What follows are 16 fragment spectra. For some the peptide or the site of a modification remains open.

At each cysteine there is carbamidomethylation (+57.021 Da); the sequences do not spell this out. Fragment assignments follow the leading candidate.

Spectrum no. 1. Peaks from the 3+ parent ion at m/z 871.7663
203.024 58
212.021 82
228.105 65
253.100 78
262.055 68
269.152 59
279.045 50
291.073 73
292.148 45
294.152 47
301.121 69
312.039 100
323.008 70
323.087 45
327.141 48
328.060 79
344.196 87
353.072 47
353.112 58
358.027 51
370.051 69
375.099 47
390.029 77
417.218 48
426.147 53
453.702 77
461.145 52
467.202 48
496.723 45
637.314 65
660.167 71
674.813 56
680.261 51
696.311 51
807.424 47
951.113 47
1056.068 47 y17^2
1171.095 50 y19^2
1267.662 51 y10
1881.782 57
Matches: {"SQGDDINELQFVDPVKVIDYYR": "about even, 60%"}

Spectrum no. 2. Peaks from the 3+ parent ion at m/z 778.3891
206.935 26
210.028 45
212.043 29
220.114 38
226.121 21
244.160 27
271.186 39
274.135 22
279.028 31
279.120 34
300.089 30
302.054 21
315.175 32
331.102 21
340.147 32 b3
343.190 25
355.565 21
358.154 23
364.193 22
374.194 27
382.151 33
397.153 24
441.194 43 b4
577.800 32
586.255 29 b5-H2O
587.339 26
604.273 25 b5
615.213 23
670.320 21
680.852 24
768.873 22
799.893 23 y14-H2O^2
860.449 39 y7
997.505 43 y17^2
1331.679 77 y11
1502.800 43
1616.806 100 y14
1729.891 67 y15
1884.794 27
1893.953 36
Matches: {"[-17.0265]-QLDTYLDGIDDLKTLEDQVR": "highly likely, 90%"}
Precursor error: +0.9 ppm
Cleavages seen: 6 of 19
Organism: Saccharomyces cerevisiae

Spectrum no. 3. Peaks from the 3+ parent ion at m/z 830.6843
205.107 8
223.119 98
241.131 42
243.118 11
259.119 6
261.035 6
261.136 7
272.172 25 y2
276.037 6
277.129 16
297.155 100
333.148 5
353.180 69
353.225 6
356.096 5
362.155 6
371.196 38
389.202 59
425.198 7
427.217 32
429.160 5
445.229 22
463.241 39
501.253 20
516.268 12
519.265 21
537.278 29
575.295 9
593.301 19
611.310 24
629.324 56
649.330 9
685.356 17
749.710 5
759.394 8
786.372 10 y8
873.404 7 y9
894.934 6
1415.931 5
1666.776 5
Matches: {"MNSQGYDESSSSTAATSGPTSGDPR": "about even, 60%"}

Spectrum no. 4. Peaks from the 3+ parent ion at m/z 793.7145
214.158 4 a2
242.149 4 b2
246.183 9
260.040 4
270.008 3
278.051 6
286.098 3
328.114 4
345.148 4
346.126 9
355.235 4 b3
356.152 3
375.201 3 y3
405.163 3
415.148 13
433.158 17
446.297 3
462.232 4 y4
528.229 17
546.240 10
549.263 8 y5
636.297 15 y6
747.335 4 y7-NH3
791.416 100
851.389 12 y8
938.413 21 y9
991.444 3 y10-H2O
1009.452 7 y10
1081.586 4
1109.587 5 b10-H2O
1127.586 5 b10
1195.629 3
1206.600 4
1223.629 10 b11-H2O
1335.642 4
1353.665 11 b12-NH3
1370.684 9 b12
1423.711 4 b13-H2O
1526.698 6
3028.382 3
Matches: {"QLIKDIEEGTNEASSQSSSNNK": "highly likely, 90%"}
Precursor error: +0.8 ppm
Cleavages seen: 10 of 21
Organism: Saccharomyces cerevisiae

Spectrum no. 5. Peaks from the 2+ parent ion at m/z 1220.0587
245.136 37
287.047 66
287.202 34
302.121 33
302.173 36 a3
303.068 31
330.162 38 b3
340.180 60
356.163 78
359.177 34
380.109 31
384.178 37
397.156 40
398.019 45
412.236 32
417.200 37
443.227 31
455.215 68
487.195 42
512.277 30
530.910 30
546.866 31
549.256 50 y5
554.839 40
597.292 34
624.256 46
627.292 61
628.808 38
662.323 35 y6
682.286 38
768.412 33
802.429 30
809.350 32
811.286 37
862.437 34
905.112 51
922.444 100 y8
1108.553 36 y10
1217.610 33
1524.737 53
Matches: {"SIEEWEEDAIESVPYLASDEK": "highly likely, 90%"}
Precursor error: +0.6 ppm
Cleavages seen: 5 of 20
Organism: Saccharomyces cerevisiae

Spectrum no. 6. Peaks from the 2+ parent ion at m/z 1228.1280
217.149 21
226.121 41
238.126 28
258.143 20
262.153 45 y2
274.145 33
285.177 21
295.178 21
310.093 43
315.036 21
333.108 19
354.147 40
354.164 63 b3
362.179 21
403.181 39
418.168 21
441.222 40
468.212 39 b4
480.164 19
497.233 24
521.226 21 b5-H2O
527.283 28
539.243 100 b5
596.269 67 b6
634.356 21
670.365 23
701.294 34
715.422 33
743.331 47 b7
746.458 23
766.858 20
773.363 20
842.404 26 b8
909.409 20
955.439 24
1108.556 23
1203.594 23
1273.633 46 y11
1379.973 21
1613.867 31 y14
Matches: {"[-17.0265]-QLENAGFVQVIANEEENLLVSR": "highly likely, 90%"}
Precursor error: +1.0 ppm
Cleavages seen: 8 of 21
Organism: Saccharomyces cerevisiae

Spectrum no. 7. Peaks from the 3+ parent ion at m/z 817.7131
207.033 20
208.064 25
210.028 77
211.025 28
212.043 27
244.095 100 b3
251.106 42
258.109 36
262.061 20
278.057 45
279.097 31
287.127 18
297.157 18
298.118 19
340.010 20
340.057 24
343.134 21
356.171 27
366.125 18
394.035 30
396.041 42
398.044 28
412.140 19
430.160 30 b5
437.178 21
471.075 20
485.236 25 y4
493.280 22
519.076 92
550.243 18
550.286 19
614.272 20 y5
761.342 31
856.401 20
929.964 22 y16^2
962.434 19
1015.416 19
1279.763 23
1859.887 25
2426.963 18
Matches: {"GDAADYSLEMDDSKILIEHLSE": "about even, 60%"}

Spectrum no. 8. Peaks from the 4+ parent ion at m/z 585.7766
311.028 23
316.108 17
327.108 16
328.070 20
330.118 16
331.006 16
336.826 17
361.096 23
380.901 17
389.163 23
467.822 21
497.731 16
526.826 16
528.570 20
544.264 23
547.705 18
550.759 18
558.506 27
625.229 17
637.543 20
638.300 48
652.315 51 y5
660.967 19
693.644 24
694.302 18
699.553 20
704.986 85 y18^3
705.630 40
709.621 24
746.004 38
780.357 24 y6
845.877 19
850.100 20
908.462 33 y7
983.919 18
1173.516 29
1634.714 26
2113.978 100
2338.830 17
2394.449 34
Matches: {"NINSDSDRSNDTIKQNNYNK": "about even, 60%"}

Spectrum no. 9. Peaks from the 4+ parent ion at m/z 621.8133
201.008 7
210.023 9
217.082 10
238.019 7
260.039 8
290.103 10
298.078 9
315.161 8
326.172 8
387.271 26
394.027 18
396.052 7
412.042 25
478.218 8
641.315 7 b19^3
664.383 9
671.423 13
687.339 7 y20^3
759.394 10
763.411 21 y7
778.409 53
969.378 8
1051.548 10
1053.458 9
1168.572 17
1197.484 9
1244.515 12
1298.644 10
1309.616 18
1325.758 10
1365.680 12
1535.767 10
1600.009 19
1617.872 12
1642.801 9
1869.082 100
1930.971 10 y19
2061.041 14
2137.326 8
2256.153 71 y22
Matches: {"NNPVEADGAGKPSYHALLSSMLGR": "about even, 60%"}

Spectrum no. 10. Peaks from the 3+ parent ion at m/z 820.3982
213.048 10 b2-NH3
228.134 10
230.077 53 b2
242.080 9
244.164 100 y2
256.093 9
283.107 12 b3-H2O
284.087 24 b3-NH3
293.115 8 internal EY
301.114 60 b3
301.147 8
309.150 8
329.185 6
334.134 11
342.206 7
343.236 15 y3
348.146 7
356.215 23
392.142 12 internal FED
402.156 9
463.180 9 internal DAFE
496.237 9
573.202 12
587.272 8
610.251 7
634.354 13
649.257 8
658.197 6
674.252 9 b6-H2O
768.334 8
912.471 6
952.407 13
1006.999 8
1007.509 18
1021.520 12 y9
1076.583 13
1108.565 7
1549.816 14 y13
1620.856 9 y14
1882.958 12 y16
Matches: {"NDAFEDFAWLTKGEISEYVPK": "highly likely, 90%"}
Precursor error: +1.4 ppm
Cleavages seen: 8 of 20
Organism: Saccharomyces cerevisiae

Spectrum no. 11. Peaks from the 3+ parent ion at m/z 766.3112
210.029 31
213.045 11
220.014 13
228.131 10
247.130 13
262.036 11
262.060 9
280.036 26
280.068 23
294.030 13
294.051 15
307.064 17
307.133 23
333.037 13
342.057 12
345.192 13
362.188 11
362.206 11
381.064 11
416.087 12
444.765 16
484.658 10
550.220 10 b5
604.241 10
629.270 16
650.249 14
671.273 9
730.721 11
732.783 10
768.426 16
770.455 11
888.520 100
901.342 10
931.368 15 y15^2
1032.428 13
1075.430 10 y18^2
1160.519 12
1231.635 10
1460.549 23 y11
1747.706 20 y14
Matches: {"FSNSNSSLYECRDADECSR": "about even, 60%"}

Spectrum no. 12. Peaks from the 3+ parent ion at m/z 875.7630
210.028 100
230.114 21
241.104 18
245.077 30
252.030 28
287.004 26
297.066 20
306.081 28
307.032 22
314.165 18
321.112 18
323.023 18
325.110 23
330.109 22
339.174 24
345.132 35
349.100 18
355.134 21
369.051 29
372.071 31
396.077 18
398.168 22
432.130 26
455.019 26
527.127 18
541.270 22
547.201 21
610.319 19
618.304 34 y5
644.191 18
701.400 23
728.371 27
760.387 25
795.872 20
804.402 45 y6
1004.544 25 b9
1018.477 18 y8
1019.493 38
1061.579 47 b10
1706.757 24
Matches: {"LPLFEGLAYGASSTEADVWNIDEK": "about even, 60%"}

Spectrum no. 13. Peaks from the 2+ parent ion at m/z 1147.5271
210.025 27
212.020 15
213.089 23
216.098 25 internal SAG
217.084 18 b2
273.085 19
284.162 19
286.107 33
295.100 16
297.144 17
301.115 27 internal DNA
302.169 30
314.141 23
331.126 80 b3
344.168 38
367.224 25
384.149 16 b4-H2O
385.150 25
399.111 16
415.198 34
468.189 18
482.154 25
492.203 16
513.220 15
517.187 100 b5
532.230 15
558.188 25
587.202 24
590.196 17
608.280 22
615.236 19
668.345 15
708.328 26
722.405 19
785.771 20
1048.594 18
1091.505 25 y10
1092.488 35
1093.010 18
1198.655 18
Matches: {"TDNADILSMEIPVDMMQSAGR": "about even, 60%"}

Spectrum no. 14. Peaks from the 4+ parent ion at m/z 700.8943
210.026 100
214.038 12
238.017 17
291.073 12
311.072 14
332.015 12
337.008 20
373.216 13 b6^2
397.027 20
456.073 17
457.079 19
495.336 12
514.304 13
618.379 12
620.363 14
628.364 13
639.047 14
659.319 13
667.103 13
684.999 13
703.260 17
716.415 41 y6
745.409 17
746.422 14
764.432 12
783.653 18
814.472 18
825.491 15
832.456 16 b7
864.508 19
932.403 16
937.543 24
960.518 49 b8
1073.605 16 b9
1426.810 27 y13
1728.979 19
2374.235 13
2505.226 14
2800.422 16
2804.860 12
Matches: {"KEQLFVSQLTSITSPKPSLPMSLLR": "highly likely, 90%"}
Precursor error: -3.1 ppm
Cleavages seen: 6 of 24
Organism: Saccharomyces cerevisiae

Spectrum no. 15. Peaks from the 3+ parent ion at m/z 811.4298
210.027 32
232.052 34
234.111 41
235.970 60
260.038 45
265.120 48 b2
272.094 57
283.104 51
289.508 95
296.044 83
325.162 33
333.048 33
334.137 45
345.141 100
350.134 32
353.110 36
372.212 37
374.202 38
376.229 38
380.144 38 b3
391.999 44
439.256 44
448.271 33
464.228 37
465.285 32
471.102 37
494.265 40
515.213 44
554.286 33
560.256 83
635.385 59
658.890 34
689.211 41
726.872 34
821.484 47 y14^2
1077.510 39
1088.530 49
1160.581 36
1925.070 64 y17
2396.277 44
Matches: {"YTDQPEGPIYPLDVLRLDISK": "about even, 60%"}

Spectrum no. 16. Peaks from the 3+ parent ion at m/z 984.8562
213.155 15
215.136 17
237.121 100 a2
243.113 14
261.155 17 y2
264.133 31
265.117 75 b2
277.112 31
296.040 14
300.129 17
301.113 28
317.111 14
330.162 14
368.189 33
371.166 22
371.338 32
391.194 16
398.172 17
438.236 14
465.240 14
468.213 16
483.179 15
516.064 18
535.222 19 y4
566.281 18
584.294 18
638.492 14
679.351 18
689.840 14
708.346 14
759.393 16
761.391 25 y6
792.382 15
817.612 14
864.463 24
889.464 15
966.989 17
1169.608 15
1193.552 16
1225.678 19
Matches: {"TYVPSVSEIIHPSSPGNLISLLINCNK": "about even, 60%"}

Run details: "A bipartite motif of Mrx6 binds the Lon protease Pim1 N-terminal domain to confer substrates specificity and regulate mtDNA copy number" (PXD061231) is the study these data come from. Taxonomy: Saccharomyces cerevisiae. Isolated mitochondria solubilised in urea/thiourea, reduced, alkylated, trypsin digested (or on-bead digestion after immunoprecipitation), C18 stage-tip desalting; nano-LC C18 90 min gradient on Impact II Q-TOF, data-dependent top-18 MS/MS. The sample was digested using trypsin. The measurements were made on impact II. The peak lists were processed by MaxQuant, which moves fragments of known charge to their 1+ m/z.